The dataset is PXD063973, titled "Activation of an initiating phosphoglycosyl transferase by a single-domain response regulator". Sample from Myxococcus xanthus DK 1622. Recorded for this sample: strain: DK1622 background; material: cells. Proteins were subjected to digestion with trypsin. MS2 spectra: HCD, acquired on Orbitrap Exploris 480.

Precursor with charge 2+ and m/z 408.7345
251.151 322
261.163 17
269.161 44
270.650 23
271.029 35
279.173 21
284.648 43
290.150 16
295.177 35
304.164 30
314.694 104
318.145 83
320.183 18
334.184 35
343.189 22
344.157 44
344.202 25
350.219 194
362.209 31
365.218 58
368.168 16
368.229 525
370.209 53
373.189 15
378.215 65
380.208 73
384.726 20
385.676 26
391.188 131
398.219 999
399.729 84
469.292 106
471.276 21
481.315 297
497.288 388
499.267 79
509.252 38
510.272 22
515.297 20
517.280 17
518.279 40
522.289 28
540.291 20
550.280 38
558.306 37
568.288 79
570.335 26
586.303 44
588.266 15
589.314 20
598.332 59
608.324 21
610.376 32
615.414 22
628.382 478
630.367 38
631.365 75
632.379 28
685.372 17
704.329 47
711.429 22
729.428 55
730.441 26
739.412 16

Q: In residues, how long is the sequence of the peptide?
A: It has 7 residues.

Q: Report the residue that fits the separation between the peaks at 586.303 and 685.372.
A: The two peaks differ by 99.069; this matches valine (V), residue mass 99.068.

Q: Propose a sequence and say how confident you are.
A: {"STFLHVL": "99%"}

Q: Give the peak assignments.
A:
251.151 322 unassigned
261.163 17 unassigned
269.161 44 unassigned
270.650 23 unassigned
271.029 35 unassigned
279.173 21 unassigned
284.648 43 b5-18(2+)
290.150 16 unassigned
295.177 35 unassigned
304.164 30 unassigned
314.694 104 y5(2+)
318.145 83 b3-18
320.183 18 unassigned
334.184 35 b6-18(2+)
343.189 22 b6(2+)
344.157 44 unassigned
344.202 25 unassigned
350.219 194 y3-18
362.209 31 int(TFL)
365.218 58 y6(2+)
368.168 16 unassigned
368.229 525 y3
370.209 53 unassigned
373.189 15 unassigned
378.215 65 unassigned
380.208 73 unassigned
384.726 20 unassigned
385.676 26 unassigned
391.188 131 unassigned
398.219 999 int(FLH)
399.729 84 prec-18(2+)
469.292 106 unassigned
471.276 21 unassigned
481.315 297 y4
497.288 388 int(FLHV)
499.267 79 int(TFLH)
509.252 38 unassigned
510.272 22 unassigned
515.297 20 unassigned
517.280 17 unassigned
518.279 40 unassigned
522.289 28 unassigned
540.291 20 unassigned
550.280 38 unassigned
558.306 37 a5
568.288 79 b5-18
570.335 26 unassigned
586.303 44 b5
588.266 15 unassigned
589.314 20 unassigned
598.332 59 unassigned
608.324 21 unassigned
610.376 32 unassigned
615.414 22 unassigned
628.382 478 y5
630.367 38 unassigned
631.365 75 unassigned
632.379 28 unassigned
685.372 17 b6
704.329 47 unassigned
711.429 22 y6-18
729.428 55 y6
730.441 26 unassigned
739.412 16 unassigned

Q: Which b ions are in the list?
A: b5 and b6.